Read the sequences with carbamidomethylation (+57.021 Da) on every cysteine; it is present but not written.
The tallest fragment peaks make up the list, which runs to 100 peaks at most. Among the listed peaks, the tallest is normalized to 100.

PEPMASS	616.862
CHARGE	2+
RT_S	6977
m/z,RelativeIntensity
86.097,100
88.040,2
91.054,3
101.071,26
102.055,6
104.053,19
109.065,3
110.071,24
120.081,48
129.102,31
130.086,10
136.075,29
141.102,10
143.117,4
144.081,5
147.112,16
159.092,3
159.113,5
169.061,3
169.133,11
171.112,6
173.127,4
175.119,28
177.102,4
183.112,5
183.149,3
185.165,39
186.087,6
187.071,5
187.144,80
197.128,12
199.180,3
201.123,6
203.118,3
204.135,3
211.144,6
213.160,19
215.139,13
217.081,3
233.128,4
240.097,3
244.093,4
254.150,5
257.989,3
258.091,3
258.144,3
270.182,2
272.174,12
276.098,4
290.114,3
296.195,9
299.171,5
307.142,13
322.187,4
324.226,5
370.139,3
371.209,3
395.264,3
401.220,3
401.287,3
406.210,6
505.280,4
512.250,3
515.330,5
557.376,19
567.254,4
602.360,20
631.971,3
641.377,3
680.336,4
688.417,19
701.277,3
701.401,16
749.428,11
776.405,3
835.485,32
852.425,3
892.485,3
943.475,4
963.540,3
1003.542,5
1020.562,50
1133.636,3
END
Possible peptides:
#1 VLGQFMGVLLR (confidence 99%)
Formula: C57H97N15O13S; Monoisotopic mass: 1231.7111 Da; Explained intensity: 47%; Bonds covered: 7 of 10; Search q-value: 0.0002; Source protein: CCKAR (MEDL_14329, A0A8S3QRF8); Observed mass: 1231.709 Da
Ion assignments:
  86.10 L/I immonium
  1020.56 y9+
  120.08 F immonium
  185.17 a2+
  835.49 y7+
  175.12 y1+
  101.07 Q immonium
  213.16 b2+
  104.05 M immonium
  688.42 y6+
  557.38 y5+
  186.09 internal-GQ
  171.11 internal-LG
  1003.54 y9-NH3+
  299.17 internal-LGQ
  143.12 internal-LG-CO
  401.22 internal-MGVL
  401.29 y3+
  963.54 y8+
  270.18 b3+

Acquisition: Organism of origin: Mytilus edulis. Sample details: material: digestive gland mitochondria; extract: phosphoprotein enrichment; treatment: hypoxia-reoxygenation (10 min anoxia, 15 min reoxygenation). The protease here was trypsin. The measurements were made on Q Exactive.